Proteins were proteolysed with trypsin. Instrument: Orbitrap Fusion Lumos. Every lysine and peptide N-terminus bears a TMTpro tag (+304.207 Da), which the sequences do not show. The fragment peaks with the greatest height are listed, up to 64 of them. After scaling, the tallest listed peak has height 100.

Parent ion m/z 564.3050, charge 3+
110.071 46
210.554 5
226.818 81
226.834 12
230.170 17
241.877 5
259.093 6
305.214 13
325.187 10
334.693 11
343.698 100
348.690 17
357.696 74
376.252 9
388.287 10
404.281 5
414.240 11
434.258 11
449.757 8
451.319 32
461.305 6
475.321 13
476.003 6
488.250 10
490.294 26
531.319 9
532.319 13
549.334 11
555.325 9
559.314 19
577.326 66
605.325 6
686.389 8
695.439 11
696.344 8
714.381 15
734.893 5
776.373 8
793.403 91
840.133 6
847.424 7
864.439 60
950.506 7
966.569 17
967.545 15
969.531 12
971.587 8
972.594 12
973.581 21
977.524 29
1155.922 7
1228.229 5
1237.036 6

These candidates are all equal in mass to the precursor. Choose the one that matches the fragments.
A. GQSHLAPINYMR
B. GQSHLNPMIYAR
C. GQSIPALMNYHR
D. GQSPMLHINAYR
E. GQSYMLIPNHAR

Select A (GQSHLAPINYMR). A count of matched b and y ions gives 10 for A, 7 for B, 3 for C, 2 for D and 2 for E.

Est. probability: 0.99
Annotation: 110.071 [immonium H] | 305.214 [intact tag] | 325.187 [internal PIN] | 348.690 [b4-H2O 2+] | 357.696 [b4 2+] | 414.240 [b5 2+] | 449.757 [b6 2+] | 488.250 [internal PINY] | 490.294 [b2] | 549.334 [a3] | 559.314 [b3-H2O] | 577.326 [b3] | 686.389 [a4] | 696.344 [y5] | 714.381 [b4] | 776.373 [y6-NH3] | 793.403 [y6] | 864.439 [y7] | 977.524 [y8]